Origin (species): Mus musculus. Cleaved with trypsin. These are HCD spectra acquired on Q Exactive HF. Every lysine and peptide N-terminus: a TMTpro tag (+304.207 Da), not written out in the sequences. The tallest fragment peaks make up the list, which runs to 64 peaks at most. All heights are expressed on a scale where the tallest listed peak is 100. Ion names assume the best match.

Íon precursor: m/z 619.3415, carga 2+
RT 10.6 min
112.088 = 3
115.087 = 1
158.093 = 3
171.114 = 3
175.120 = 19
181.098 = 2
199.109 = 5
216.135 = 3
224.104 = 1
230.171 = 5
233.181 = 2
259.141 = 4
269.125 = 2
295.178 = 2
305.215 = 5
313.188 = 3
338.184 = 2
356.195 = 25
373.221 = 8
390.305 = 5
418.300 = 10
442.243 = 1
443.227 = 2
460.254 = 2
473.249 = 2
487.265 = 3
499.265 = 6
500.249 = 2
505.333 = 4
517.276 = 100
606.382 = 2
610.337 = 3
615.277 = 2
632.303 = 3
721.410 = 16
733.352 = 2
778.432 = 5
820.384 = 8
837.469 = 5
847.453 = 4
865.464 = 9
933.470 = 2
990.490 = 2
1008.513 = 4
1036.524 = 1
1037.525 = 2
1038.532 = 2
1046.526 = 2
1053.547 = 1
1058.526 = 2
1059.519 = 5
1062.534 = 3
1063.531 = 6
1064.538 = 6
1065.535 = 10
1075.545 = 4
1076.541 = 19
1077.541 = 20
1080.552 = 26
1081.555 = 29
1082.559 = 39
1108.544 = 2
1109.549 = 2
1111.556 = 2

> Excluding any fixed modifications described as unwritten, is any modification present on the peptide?
No, there is none to report.

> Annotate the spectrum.
175.12 -> y1+, 373.22 -> y3+, 460.25 -> y4+, 517.28 -> y5+, 259.14 -> y5++, 632.30 -> y6+, 733.35 -> y7+, 820.38 -> y8+, 418.30 -> b1+, 505.33 -> b2+, 606.38 -> b3+, 721.41 -> b4+, 778.43 -> b5+, 865.46 -> b6+, 158.09 -> y1-NH3+, 356.20 -> y3-NH3+, 442.24 -> y4-H2O+, 443.23 -> y4-NH3+, 499.27 -> y5-H2O+, 500.25 -> y5-NH3+, 615.28 -> y6-NH3+, 847.45 -> b6-H2O+, 390.31 -> a1+, 837.47 -> a6+, 610.34 -> precursor-H2O++, 171.11 -> PT-CO internal, 181.10 -> PT-H2O internal, 199.11 -> PT internal, 112.09 -> R-NH3 immonium, 305.22 -> cleaved tag

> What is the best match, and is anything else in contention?
* LSTDGSPTR: confident, 99%

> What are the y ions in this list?
y1, y3, y4, y5, y6, y7 and y8.

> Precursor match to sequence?
Calc. m/z 619.3390, error +4.0 ppm.

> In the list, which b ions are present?
b1, b2, b3, b4, b5 and b6.